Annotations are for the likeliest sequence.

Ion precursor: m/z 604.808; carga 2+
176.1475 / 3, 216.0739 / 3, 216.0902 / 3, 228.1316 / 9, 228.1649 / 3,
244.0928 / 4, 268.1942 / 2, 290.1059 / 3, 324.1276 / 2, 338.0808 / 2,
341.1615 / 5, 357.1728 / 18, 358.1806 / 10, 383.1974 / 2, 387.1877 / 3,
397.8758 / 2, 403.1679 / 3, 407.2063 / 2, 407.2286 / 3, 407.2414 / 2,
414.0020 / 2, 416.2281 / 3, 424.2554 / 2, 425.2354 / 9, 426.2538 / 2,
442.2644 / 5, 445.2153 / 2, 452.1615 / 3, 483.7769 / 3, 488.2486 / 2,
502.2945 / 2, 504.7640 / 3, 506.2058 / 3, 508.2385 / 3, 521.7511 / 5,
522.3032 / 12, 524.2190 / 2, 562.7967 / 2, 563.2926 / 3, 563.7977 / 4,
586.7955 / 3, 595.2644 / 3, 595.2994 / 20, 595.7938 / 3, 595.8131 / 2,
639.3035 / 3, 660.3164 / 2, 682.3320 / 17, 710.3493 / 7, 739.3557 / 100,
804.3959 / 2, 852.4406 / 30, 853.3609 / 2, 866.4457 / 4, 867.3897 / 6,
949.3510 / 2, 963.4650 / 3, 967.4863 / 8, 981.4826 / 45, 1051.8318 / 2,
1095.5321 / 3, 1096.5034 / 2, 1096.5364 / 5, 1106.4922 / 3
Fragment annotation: 522.30: y4, 682.33: y5 +C(+57.02), 739.36: y6 +G, 852.44: y7 +I, 981.48: y8 +E, 1095.53: y9 +N, 228.13: b2 +LN, 357.17: b3 +E, 963.47: y8-H2O, 244.09: int. NE, 452.16: int. GC(+57.02)AY, 1096.54: y9 M+1
Leading candidate: LNEIGC(+57.02)AYIR
Probability: 0.99
Mods: carbamidomethylation on C6 | Chemical formula: C52H85N15O16S | Calculated monoisotopic mass: 1207.6019 Da | Taxon: Caulobacter vibrioides | Specificity: one end was not made by the enzyme | Residues the ladder does not order: A7-R10

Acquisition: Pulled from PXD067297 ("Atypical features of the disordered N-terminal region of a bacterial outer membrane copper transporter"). The biological material was derived from Caulobacter vibrioides NA1000. Sample conditions: strain: NA1000; medium: PYE. The digesting enzyme was trypsin. The mass spectrometer used for acquisition was timsTOF Pro.